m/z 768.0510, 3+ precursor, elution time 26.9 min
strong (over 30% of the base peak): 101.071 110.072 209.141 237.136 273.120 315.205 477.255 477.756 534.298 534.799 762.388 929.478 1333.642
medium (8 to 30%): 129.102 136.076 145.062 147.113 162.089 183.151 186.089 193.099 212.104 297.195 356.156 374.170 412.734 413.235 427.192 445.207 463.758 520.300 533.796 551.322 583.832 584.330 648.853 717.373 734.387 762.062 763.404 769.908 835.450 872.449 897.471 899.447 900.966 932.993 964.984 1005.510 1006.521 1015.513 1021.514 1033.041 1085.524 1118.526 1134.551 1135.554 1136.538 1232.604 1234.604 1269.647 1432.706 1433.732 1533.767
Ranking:
- SGQTAGGPITVTFWHSM(+15.99)GGVPAK 99%
Elemental formula: C102H156N28O31S; Calculated monoisotopic mass: 2301.1212 Da; Precursor error: +4.3 ppm; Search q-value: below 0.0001; Species: Acididesulfobacillus acetoxydans; Neutral mass: 2301.131 Da
Assigned peaks: 147.113 = y1; 315.205 = y3; 762.388 = y8; 899.447 = y9; 1085.524 = y10; 1232.604 = y11; 1333.642 = y12; 1432.706 = y13; 1533.767 = y14; 872.449 = y16^2; 900.966 = y17^2; 929.478 = y18^2; 964.984 = y19^2; 1015.513 = y20^2; 145.062 = b2; 273.120 = b3; 374.170 = b4; 445.207 = b5; 129.102 = y1-18; 297.195 = y3-18; 835.450 = y9-64; 1269.647 = y12-64; 897.471 = y18-64^2; 932.993 = y19-64^2; 1006.521 = y20-18^2; 356.156 = b4-18; 427.192 = b5-18; 186.089 = internal GQ; 212.104 = internal GGP; 101.071 = immonium Q; 110.072 = immonium H
Probable second peptide in the scan: HVLHTVHELVEGNAPDYQIK/3 at m/z 767.07, with 237.136 = b2; 551.322 = y4; 763.404 = y6; 1005.510 = y9; 1134.551 = y10

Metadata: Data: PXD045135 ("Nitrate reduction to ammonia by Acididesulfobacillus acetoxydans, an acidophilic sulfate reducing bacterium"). The sample material stems from Acididesulfobacillus acetoxydans. The sample: strain: DSM 29876; material: cells; medium: anoxic basal medium with glycerol and yeast extract; time: mid-exponential phase; treatment: nitrate as electron acceptor (20 mM nitrate). Proteins were subjected to digestion with trypsin. MS/MS on Orbitrap Exploris 480, fragmentation by HCD.